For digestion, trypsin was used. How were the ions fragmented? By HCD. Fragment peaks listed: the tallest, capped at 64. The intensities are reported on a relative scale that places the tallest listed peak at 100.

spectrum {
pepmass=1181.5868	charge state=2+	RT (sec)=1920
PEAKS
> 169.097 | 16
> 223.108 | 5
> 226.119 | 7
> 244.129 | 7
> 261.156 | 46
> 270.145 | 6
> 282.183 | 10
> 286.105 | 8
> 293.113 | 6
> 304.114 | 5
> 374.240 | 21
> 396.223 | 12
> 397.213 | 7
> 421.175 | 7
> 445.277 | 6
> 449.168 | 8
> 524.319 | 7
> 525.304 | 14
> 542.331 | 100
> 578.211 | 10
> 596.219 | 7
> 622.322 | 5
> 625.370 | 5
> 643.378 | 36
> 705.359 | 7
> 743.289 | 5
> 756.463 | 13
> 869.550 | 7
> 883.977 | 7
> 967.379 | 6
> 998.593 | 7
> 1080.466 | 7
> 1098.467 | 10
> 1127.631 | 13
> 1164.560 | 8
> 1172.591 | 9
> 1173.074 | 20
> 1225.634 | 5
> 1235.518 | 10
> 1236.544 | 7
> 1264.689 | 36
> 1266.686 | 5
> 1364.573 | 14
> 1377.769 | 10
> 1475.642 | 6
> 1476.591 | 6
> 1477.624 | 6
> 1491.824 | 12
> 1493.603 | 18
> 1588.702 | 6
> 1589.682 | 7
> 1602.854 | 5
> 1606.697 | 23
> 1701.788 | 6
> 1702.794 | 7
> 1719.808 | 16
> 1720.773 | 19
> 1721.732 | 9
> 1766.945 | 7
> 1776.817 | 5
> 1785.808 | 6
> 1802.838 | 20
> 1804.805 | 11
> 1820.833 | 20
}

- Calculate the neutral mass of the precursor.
  2361.159 Da, found by subtracting 1.00728 from the m/z and multiplying the difference by 2.

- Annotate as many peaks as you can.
  169.097: int. PA; 244.129: y2-NH3; 261.156: y2; 270.145: int. TPA; 282.183: int. PAL; 286.105: b3-H2O; 293.113: int. YE; 304.114: b3; 374.240: y3; 396.223: int. PALN; 445.277: y4; 449.168: b4-H2O; 525.304: y5-NH3; 542.331: y5; 578.211: b5-H2O; 596.219: b5; 625.370: y6-H2O; 643.378: y6; 743.289: b6; 756.463: y7; 869.550: y8; 883.977: y15++; 967.379: b8-H2O; 998.593: y9; 1080.466: b9-H2O; 1098.467: b9; 1127.631: y10; 1173.074: parent-NH3++; 1264.689: y11; 1364.573: b11; 1377.769: y12; 1476.591: b12-NH3; 1491.824: y13; 1588.702: b13-H2O; 1589.682: b13-NH3; 1602.854: y14-NH3; 1606.697: b13; 1701.788: b14-H2O; 1702.794: b14-H2O isotope; 1766.945: y15; 1802.838: b15-H2O; 1820.833: b15

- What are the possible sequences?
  {"ESSYEFQNIHEEILTPALNK": "very high, 99%"}